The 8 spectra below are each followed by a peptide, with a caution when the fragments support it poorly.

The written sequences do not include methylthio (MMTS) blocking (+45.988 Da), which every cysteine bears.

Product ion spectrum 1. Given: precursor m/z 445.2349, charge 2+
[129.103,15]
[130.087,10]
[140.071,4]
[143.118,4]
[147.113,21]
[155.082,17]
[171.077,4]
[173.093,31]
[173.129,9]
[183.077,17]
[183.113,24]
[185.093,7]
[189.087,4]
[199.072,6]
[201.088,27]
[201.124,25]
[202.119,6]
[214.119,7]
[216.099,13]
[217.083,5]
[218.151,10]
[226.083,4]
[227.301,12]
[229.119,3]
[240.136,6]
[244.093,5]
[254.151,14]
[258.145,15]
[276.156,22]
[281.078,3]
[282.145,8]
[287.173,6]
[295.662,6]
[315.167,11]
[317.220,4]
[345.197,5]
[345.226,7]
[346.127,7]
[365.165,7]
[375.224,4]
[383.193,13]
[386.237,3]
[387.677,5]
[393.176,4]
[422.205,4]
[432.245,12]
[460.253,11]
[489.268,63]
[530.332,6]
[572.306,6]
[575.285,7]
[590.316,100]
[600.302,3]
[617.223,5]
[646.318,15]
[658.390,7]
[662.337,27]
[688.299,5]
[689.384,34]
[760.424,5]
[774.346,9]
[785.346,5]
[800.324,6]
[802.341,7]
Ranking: {"EAVTGGVEK": "99%"}
Neutral mass: 888.455 Da
Annotation:
[129.103,15] [y1-18]
[130.087,10] [y1-17]
[140.071,4] [?]
[143.118,4] [?]
[147.113,21] [y1]
[155.082,17] [?]
[171.077,4] [?]
[173.093,31] [a2]
[173.129,9] [internal-VT-28]
[183.077,17] [b2-18]
[183.113,24] [internal-VT-18]
[185.093,7] [?]
[189.087,4] [?]
[199.072,6] [?]
[201.088,27] [b2]
[201.124,25] [internal-VT]
[202.119,6] [?]
[214.119,7] [internal-GGV]
[216.099,13] [internal-TGG]
[217.083,5] [?]
[218.151,10] [?]
[226.083,4] [?]
[227.301,12] [?]
[229.119,3] [internal-VE]
[240.136,6] [?]
[244.093,5] [?]
[254.151,14] [?]
[258.145,15] [y2-18]
[276.156,22] [y2]
[281.078,3] [?]
[282.145,8] [b3-18]
[287.173,6] [?]
[295.662,6] [y6^2+]
[315.167,11] [internal-VTGG]
[317.220,4] [?]
[345.197,5] [y7^2+]
[345.226,7] [?]
[346.127,7] [?]
[365.165,7] [?]
[375.224,4] [y3]
[383.193,13] [b4-18]
[386.237,3] [?]
[387.677,5] [?]
[393.176,4] [?]
[422.205,4] [?]
[432.245,12] [y4]
[460.253,11] [?]
[489.268,63] [y5]
[530.332,6] [?]
[572.306,6] [y6-18]
[575.285,7] [?]
[590.316,100] [y6]
[600.302,3] [?]
[617.223,5] [?]
[646.318,15] [?]
[658.390,7] [?]
[662.337,27] [?]
[688.299,5] [?]
[689.384,34] [y7]
[760.424,5] [y8]
[774.346,9] [?]
[785.346,5] [?]
[800.324,6] [?]
[802.341,7] [?]

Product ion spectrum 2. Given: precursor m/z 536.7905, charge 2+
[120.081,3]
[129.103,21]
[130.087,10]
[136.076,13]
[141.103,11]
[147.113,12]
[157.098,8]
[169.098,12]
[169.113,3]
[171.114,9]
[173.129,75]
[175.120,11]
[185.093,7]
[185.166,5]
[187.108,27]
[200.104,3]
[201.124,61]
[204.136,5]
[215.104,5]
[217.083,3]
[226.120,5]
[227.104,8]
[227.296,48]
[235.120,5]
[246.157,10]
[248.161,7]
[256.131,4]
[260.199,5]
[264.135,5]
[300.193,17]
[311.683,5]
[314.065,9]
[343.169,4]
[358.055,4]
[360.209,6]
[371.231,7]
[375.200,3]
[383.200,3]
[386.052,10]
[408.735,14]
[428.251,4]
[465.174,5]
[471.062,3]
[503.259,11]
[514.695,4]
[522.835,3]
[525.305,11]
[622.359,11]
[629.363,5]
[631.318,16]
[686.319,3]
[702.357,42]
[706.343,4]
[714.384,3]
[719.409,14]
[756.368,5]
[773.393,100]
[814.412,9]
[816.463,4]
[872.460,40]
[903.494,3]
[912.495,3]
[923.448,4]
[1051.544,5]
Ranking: {"SLVAAQQEAR": "99%"}
Neutral mass: 1071.566 Da
Annotation:
[120.081,3] [?]
[129.103,21] [?]
[130.087,10] [?]
[136.076,13] [?]
[141.103,11] [?]
[147.113,12] [?]
[157.098,8] [?]
[169.098,12] [?]
[169.113,3] [?]
[171.114,9] [internal-VA]
[173.129,75] [a2]
[175.120,11] [y1]
[185.093,7] [?]
[185.166,5] [?]
[187.108,27] [?]
[200.104,3] [internal-AQ]
[201.124,61] [b2]
[204.136,5] [?]
[215.104,5] [?]
[217.083,3] [?]
[226.120,5] [?]
[227.104,8] [?]
[227.296,48] [?]
[235.120,5] [?]
[246.157,10] [y2]
[248.161,7] [?]
[256.131,4] [?]
[260.199,5] [?]
[264.135,5] [?]
[300.193,17] [b3]
[311.683,5] [?]
[314.065,9] [?]
[343.169,4] [y6-17^2+]
[358.055,4] [?]
[360.209,6] [?]
[371.231,7] [b4]
[375.200,3] [y3]
[383.200,3] [?]
[386.052,10] [?]
[408.735,14] [?]
[428.251,4] [?]
[465.174,5] [?]
[471.062,3] [?]
[503.259,11] [y4]
[514.695,4] [?]
[522.835,3] [?]
[525.305,11] [?]
[622.359,11] [?]
[629.363,5] [?]
[631.318,16] [y5]
[686.319,3] [?]
[702.357,42] [y6]
[706.343,4] [?]
[714.384,3] [?]
[719.409,14] [?]
[756.368,5] [y7-17]
[773.393,100] [y7]
[814.412,9] [?]
[816.463,4] [?]
[872.460,40] [y8]
[903.494,3] [?]
[912.495,3] [?]
[923.448,4] [?]
[1051.544,5] [?]

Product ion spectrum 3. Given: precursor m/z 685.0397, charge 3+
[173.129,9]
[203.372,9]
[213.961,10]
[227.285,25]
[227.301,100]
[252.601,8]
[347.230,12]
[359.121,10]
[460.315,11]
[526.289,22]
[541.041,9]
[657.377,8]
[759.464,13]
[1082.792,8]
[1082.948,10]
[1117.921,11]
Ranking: {"LPDSLPISLDDQDIAISLK": "60%"}
Neutral mass: 2052.097 Da
Annotation:
[173.129,9] [?]
[203.372,9] [?]
[213.961,10] [?]
[227.285,25] [?]
[227.301,100] [?]
[252.601,8] [?]
[347.230,12] [y3]
[359.121,10] [internal-DDQ]
[460.315,11] [y4]
[526.289,22] [b5]
[541.041,9] [?]
[657.377,8] [?]
[759.464,13] [y7]
[1082.792,8] [?]
[1082.948,10] [?]
[1117.921,11] [?]

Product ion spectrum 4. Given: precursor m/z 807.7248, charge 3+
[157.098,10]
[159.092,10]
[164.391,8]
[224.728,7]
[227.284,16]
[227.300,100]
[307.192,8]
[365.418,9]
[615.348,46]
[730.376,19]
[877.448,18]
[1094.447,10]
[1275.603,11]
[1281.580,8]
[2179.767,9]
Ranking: {"WVSSITEQQSPSDVFDPELTR": "60%"}
Neutral mass: 2420.153 Da
Annotation:
[157.098,10] [?]
[159.092,10] [imm W]
[164.391,8] [?]
[224.728,7] [?]
[227.284,16] [?]
[227.300,100] [?]
[307.192,8] [?]
[365.418,9] [?]
[615.348,46] [y5]
[730.376,19] [y6]
[877.448,18] [y7]
[1094.447,10] [?]
[1275.603,11] [y11]
[1281.580,8] [?]
[2179.767,9] [?]

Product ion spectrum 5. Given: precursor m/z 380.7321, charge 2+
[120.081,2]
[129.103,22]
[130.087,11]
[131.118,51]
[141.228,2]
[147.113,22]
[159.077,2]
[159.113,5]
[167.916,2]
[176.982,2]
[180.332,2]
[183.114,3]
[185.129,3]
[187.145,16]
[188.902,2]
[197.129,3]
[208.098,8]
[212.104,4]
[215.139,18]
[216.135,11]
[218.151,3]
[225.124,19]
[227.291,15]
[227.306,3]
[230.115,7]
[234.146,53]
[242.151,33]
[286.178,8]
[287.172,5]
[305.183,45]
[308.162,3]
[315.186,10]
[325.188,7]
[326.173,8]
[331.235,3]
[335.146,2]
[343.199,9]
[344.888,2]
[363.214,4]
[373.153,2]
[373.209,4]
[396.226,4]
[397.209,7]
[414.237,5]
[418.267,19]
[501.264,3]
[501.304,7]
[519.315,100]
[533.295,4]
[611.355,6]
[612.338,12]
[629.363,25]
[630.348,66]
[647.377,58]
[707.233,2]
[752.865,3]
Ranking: {"IQTLASK": "98%"}
Neutral mass: 759.450 Da
Annotation:
[120.081,2] [?]
[129.103,22] [y1-18]
[130.087,11] [y1-17]
[131.118,51] [?]
[141.228,2] [?]
[147.113,22] [y1]
[159.077,2] [internal-AS]
[159.113,5] [?]
[167.916,2] [?]
[176.982,2] [?]
[180.332,2] [?]
[183.114,3] [?]
[185.129,3] [internal-LA]
[187.145,16] [internal-TL-28]
[188.902,2] [?]
[197.129,3] [internal-TL-18]
[208.098,8] [?]
[212.104,4] [internal-QT-18]
[215.139,18] [internal-TL]
[216.135,11] [y2-18]
[218.151,3] [?]
[225.124,19] [b2-17]
[227.291,15] [?]
[227.306,3] [?]
[230.115,7] [internal-QT]
[234.146,53] [y2]
[242.151,33] [b2]
[286.178,8] [internal-TLA]
[287.172,5] [y3-18]
[305.183,45] [y3]
[308.162,3] [?]
[315.186,10] [y6-18^2+]
[325.188,7] [b3-18]
[326.173,8] [b3-17]
[331.235,3] [?]
[335.146,2] [?]
[343.199,9] [b3]
[344.888,2] [?]
[363.214,4] [?]
[373.153,2] [?]
[373.209,4] [internal-TLAS]
[396.226,4] [?]
[397.209,7] [?]
[414.237,5] [internal-QTLA]
[418.267,19] [y4]
[501.264,3] [?]
[501.304,7] [y5-18]
[519.315,100] [y5]
[533.295,4] [?]
[611.355,6] [?]
[612.338,12] [?]
[629.363,25] [y6-18]
[630.348,66] [y6-17]
[647.377,58] [y6]
[707.233,2] [?]
[752.865,3] [?]

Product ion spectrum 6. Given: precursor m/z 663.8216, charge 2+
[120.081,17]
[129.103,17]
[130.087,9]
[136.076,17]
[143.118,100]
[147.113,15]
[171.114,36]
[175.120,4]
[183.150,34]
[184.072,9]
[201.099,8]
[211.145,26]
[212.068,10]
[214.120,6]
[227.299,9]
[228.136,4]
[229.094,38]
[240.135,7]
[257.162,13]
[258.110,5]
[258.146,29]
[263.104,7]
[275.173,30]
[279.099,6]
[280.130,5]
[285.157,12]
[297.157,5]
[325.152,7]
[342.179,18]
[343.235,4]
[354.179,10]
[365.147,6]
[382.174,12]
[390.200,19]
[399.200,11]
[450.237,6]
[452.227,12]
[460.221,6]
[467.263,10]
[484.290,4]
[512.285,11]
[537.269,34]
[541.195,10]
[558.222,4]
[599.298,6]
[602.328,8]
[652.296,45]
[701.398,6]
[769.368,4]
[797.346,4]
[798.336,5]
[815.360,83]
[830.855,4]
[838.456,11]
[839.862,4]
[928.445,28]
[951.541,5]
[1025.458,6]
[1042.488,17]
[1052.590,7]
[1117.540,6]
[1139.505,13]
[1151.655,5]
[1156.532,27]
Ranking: {"AVNNLYDFDQK": "99%"}
Neutral mass: 1325.629 Da
Annotation:
[120.081,17] [imm F]
[129.103,17] [y1-18]
[130.087,9] [y1-17]
[136.076,17] [imm Y]
[143.118,100] [a2]
[147.113,15] [y1]
[171.114,36] [b2]
[175.120,4] [?]
[183.150,34] [?]
[184.072,9] [?]
[201.099,8] [internal-NN-28]
[211.145,26] [?]
[212.068,10] [?]
[214.120,6] [internal-VN]
[227.299,9] [?]
[228.136,4] [internal-NL]
[229.094,38] [internal-NN]
[240.135,7] [?]
[257.162,13] [a3]
[258.110,5] [?]
[258.146,29] [y2-17]
[263.104,7] [internal-DF]
[275.173,30] [y2]
[279.099,6] [internal-YD]
[280.130,5] [?]
[285.157,12] [b3]
[297.157,5] [?]
[325.152,7] [?]
[342.179,18] [internal-NNL]
[343.235,4] [?]
[354.179,10] [?]
[365.147,6] [?]
[382.174,12] [b4-17]
[390.200,19] [y3]
[399.200,11] [b4]
[450.237,6] [?]
[452.227,12] [?]
[460.221,6] [?]
[467.263,10] [?]
[484.290,4] [a5]
[512.285,11] [b5]
[537.269,34] [y4]
[541.195,10] [internal-YDFD]
[558.222,4] [?]
[599.298,6] [?]
[602.328,8] [?]
[652.296,45] [y5]
[701.398,6] [?]
[769.368,4] [?]
[797.346,4] [y6-18]
[798.336,5] [y6-17]
[815.360,83] [y6]
[830.855,4] [?]
[838.456,11] [?]
[839.862,4] [?]
[928.445,28] [y7]
[951.541,5] [?]
[1025.458,6] [y8-17]
[1042.488,17] [y8]
[1052.590,7] [?]
[1117.540,6] [?]
[1139.505,13] [y9-17]
[1151.655,5] [?]
[1156.532,27] [y9]

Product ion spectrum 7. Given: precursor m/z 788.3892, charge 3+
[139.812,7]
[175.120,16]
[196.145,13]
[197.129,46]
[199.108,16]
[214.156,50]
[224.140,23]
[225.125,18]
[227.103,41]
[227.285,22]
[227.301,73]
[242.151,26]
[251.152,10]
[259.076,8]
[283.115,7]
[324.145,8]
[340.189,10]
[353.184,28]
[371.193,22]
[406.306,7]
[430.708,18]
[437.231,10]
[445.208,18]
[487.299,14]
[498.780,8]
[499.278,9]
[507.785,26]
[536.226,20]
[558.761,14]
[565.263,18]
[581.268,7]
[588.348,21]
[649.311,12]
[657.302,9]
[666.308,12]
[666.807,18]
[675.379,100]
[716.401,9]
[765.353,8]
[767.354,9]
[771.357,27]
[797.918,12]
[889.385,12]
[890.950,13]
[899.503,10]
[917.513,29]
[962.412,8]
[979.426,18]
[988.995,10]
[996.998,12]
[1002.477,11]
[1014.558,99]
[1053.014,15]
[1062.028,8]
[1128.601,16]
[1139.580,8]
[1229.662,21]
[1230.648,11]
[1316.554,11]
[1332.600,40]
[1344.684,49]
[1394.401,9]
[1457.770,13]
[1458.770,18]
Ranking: {"QLEPDWHIDTNPEISTQLAR": "99%"}
Neutral mass: 2362.146 Da
Annotation:
[139.812,7] [?]
[175.120,16] [y1]
[196.145,13] [?]
[197.129,46] [?]
[199.108,16] [internal-EP-28]
[214.156,50] [a2]
[224.140,23] [b2-18]
[225.125,18] [b2-17]
[227.103,41] [internal-EP]
[227.285,22] [?]
[227.301,73] [?]
[242.151,26] [b2]
[251.152,10] [internal-HI]
[259.076,8] [?]
[283.115,7] [?]
[324.145,8] [internal-WH]
[340.189,10] [internal-LEP]
[353.184,28] [b3-18]
[371.193,22] [b3]
[406.306,7] [?]
[430.708,18] [?]
[437.231,10] [internal-WHI]
[445.208,18] [?]
[487.299,14] [y4]
[498.780,8] [y9-18^2+]
[499.278,9] [y9-17^2+]
[507.785,26] [y9^2+]
[536.226,20] [internal-PDWH]
[558.761,14] [b9-18^2+]
[565.263,18] [b5-18]
[581.268,7] [?]
[588.348,21] [y5]
[649.311,12] [internal-PDWHI]
[657.302,9] [?]
[666.308,12] [b11-18^2+]
[666.807,18] [b11-17^2+]
[675.379,100] [y6]
[716.401,9] [?]
[765.353,8] [?]
[767.354,9] [?]
[771.357,27] [?]
[797.918,12] [y14^2+]
[889.385,12] [b7-17]
[890.950,13] [y15^2+]
[899.503,10] [y8-18]
[917.513,29] [y8]
[962.412,8] [?]
[979.426,18] [?]
[988.995,10] [?]
[996.998,12] [y17^2+]
[1002.477,11] [b8-17]
[1014.558,99] [y9]
[1053.014,15] [y18-17^2+]
[1062.028,8] [?]
[1128.601,16] [y10]
[1139.580,8] [?]
[1229.662,21] [y11]
[1230.648,11] [?]
[1316.554,11] [?]
[1332.600,40] [b11-17]
[1344.684,49] [y12]
[1394.401,9] [?]
[1457.770,13] [y13]
[1458.770,18] [y13 M+1]

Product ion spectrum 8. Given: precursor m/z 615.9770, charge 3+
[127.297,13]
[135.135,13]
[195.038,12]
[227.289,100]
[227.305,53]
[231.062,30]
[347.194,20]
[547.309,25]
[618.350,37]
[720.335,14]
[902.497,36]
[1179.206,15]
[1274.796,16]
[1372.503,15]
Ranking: {"DDGGSLQSAIGNLASIAEK": "90%"}
Neutral mass: 1844.909 Da
Annotation:
[127.297,13] [?]
[135.135,13] [?]
[195.038,12] [?]
[227.289,100] [?]
[227.305,53] [?]
[231.062,30] [b2]
[347.194,20] [y3]
[547.309,25] [y5]
[618.350,37] [y6]
[720.335,14] [?]
[902.497,36] [y9]
[1179.206,15] [?]
[1274.796,16] [?]
[1372.503,15] [?]

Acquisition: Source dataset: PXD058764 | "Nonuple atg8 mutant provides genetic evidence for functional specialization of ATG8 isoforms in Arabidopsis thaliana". The sample derives from Arabidopsis thaliana. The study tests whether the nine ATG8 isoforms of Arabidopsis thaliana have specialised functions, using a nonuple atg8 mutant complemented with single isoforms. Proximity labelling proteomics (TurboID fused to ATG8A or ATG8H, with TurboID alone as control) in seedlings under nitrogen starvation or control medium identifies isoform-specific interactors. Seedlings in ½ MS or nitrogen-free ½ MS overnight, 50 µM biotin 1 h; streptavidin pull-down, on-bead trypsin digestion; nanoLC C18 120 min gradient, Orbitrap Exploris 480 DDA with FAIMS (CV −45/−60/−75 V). Sample details: strain: Col-0; material: seedlings, 7-day-old; extract: streptavidin pull-down of biotinylated proteins, on-bead trypsin digest. Proteins were cut into peptides with trypsin. Spectra from Orbitrap Exploris 480, fragmentation method HCD.